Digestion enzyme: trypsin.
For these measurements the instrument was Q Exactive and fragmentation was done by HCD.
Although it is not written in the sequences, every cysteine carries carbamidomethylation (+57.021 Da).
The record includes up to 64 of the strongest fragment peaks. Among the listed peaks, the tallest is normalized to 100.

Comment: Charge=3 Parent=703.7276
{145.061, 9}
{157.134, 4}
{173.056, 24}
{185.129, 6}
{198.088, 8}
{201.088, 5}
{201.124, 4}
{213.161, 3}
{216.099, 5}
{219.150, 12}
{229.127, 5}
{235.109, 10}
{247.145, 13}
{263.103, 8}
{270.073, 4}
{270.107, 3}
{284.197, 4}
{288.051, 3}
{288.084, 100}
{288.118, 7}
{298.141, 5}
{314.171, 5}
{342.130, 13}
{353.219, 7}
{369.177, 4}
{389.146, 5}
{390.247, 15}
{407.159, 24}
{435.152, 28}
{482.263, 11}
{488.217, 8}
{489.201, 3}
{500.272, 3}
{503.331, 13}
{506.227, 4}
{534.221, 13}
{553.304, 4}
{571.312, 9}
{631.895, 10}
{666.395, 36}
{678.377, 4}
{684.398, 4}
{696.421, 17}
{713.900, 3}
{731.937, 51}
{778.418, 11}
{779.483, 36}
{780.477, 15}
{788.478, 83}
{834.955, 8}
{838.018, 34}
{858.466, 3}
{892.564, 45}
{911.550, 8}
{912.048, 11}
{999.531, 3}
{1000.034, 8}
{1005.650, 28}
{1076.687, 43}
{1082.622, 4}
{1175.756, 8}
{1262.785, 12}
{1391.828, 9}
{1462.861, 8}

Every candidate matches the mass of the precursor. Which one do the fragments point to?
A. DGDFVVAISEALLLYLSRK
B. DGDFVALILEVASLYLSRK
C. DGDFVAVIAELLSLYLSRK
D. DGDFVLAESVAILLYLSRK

Best fit: D

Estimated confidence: very high
Fragment assignments: 145.06 -> a2 | 157.13 -> LA-CO internal | 173.06 -> b2 | 185.13 -> LA internal | 201.09 -> AE internal | 201.12 -> LS internal | 213.16 -> VL internal | 219.15 -> FV-CO internal | 235.11 -> DF-CO internal | 247.15 -> FV internal | 263.10 -> DF internal | 270.07 -> b3-H2O | 270.11 -> AES-H2O internal | 284.20 -> VLA internal | 288.08 -> b3 | 288.12 -> AES internal | 314.17 -> LAE internal | 390.25 -> y3 | 407.16 -> a4 | 435.15 -> b4 | 503.33 -> y4 | 506.23 -> a5 | 534.22 -> b5 | 631.90 -> y11(2+) | 666.40 -> y5 | 696.42 -> y12(2+) | 731.94 -> y13(2+) | 779.48 -> y6 | 788.48 -> y14(2+) | 838.02 -> y15(2+) | 892.56 -> y7 | 911.55 -> y16(2+) | 912.05 -> y16(2+) M+1 | 1005.65 -> y8 | 1076.69 -> y9 | 1175.76 -> y10 | 1262.79 -> y11 | 1391.83 -> y12 | 1462.86 -> y13